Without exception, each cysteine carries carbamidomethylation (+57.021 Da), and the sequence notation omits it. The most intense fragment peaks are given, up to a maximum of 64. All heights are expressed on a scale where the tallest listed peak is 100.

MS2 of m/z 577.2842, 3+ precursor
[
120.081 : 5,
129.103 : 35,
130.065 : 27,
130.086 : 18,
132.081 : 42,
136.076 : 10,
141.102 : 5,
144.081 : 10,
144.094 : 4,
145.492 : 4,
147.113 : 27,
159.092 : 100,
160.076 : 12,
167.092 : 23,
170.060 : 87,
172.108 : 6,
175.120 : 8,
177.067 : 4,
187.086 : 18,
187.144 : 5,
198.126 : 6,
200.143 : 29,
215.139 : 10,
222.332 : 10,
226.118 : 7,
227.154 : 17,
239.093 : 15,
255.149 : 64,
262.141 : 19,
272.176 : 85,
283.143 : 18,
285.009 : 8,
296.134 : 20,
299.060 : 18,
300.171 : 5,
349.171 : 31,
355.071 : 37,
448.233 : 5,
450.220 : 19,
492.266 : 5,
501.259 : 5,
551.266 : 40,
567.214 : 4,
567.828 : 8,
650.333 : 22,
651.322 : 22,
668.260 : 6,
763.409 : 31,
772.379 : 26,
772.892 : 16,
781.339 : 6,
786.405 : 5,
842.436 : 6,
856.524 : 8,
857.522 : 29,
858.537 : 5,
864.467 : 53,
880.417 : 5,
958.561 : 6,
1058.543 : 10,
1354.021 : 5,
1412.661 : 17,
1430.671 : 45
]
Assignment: WLEDQGHTLVTTSDK, probability 99%
Formula: C75H116N20O27
Precursor mass error: -0.6 ppm
Matched intensity: 52%
Bonds covered: 13 of 14
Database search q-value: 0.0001
Marked peaks:
  129.103 y1-H2O+
  130.086 y1-NH3+
  147.113 y1+
  159.092 Imm-W
  187.144 internal-TL-CO
  215.139 internal-TL
  262.141 y2+
  272.176 a2+
  296.134 internal-GHT
  300.171 b2+
  349.171 y3+
  450.220 y4+
  492.266 y9-H2O++
  501.259 y9++
  551.266 y5+
  650.333 y6+
  651.322 y12++
  763.409 y7+
  772.379 y14++
  864.467 y8+
  1058.543 y10+
  1412.661 y13-H2O+
  1430.671 y13+

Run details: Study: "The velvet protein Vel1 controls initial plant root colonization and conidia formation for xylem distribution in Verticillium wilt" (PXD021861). The sample analysed here came from Verticillium dahliae JR2. The study characterises the four velvet proteins of the plant-pathogenic fungus Verticillium dahliae (Vel1, Vel2, Vel3, Vos1) in development, secondary metabolism and tomato infection. For the proteomics part, GFP-tagged velvet proteins were affinity-purified from vegetative mycelium with GFP-Trap beads and compared with free GFP and wild-type controls to find interaction partners. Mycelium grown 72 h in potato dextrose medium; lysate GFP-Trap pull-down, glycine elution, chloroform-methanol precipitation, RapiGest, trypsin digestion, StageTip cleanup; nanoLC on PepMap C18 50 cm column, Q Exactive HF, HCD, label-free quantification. The sample: strain: JR2; material: mycelium; medium: potato dextrose medium; time: 72 h growth; extract: GFP-Trap affinity pull-down. The proteins underwent trypsin digestion. The data come from Q Exactive HF. Fragment m/z values are singly charged equivalents where a charge could be assigned, and as recorded otherwise.